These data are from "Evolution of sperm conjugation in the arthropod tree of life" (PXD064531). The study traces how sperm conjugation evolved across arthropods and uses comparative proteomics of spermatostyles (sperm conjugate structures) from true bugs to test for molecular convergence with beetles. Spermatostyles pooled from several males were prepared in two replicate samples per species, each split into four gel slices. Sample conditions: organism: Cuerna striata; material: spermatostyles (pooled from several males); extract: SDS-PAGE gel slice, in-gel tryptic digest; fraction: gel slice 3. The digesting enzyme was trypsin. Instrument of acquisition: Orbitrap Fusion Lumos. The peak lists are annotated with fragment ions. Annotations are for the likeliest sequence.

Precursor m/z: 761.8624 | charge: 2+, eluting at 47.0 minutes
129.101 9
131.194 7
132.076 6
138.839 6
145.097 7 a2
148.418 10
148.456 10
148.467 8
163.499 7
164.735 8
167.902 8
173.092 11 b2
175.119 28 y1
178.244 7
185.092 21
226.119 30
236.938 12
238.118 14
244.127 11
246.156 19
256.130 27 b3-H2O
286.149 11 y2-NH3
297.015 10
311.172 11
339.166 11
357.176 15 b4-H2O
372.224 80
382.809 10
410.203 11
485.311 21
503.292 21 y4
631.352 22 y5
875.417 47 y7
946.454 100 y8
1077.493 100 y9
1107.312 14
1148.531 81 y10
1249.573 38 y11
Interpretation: ATTTAMADEQSLQR
How sure: secure, 99%
Runners-up: none
Mods: none
Formula: C60H103N19O25S
Calculated monoisotopic mass: 1521.7093 Da
Precursor error: +0.6 ppm
Matched intensity: 59%
Backbone bonds with an ion: 9 of 13
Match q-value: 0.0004
Measured neutral mass: 1521.710 Da